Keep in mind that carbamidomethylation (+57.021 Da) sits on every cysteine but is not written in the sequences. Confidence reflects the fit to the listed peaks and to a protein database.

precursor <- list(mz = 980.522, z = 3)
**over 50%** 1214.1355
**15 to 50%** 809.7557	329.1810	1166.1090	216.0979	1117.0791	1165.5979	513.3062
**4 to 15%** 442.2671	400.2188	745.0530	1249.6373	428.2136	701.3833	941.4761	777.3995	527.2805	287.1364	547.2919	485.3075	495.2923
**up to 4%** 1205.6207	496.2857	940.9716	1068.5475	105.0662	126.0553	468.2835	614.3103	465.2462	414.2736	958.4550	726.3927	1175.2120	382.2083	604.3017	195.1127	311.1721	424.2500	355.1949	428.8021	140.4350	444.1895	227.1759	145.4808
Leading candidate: SQLLAPPPPSAPPGNKTTVQQEPLESGAK - good, 90%
PTMs: none
Elemental formula: C129H211N35O43
Share of listed intensity explained: 71%
Bond coverage: 9 of 28
Source protein: YLP motif-containing protein 1 (YLPM1, P49750)
Position in protein: 242-270
Taxon: Homo sapiens
Neutral mass: 2938.544 Da
Peak assignments: y24^2 1214.1355, b3 329.1810, y23^2+i 1166.1090, b2 216.0979, y22^2 1117.0791, y23^2 1165.5979, b5 513.3062, b4 442.2671, y25^2 1249.6373, y7 701.3833, y9-NH3 941.4761, internal PPPPSA 547.2919, a5 485.3075, b5-H2O 495.2923, y24-NH3^2 1205.6207, b5-NH3 496.2857, y18^2 940.9716, y21^2 1068.5475, a4 414.2736, internal PP 195.1127, b3-H2O 311.1721, b4-H2O 424.2500, internal LL 227.1759

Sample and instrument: Sampled organism(s): Homo sapiens. Conditions of this sample: strain: HCC1143; material: cells; extract: HLA class I bound peptides (immunoprecipitation); method: Q Exactive. Spectra were acquired by HCD fragmentation.